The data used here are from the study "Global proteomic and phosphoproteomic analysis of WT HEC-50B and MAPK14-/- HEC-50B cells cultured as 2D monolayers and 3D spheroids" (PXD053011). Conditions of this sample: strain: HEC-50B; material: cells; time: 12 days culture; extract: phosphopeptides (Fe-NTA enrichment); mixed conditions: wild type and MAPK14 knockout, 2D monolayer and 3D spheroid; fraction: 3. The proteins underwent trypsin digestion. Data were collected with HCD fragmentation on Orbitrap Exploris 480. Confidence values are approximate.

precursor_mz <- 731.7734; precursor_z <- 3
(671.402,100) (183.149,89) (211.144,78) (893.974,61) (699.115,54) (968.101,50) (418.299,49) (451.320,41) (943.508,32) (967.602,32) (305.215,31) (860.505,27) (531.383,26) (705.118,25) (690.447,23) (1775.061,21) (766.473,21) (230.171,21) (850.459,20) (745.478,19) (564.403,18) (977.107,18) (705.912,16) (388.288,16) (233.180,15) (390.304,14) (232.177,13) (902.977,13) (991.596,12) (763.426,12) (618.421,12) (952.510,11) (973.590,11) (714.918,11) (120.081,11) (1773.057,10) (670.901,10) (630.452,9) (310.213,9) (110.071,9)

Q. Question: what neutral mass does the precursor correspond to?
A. Mass (neutral) 2192.298 Da, computed as (m/z − 1.00728) × 3.

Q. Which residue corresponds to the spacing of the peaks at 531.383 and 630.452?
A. The spacing comes out at 99.069. That corresponds to valine (V), residue mass 99.068.

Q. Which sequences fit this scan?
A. [+304.2071]-LIVDDLK[+304.2071]GS[+79.9663]LK[+304.2071]
Reliability: confident

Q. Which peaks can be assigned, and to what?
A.
* 451.320 = y1
* 564.403 = y2
* 418.299 = b1
* 531.383 = b2
* 630.452 = b3
* 745.478 = b4
* 860.505 = b5
* 973.590 = b6
* 690.447 = y4-H3PO4
* 618.421 = y6-H3PO4++
* 766.473 = b9-H3PO4++
* 390.304 = a1
* 699.115 = p-H3PO4+++
* 305.215 = cleaved tag

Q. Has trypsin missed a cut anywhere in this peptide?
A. 1 left uncut: after K7.

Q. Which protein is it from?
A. Protein sprouty homolog 1 (SPRY1, O43609), residues 161 to 171.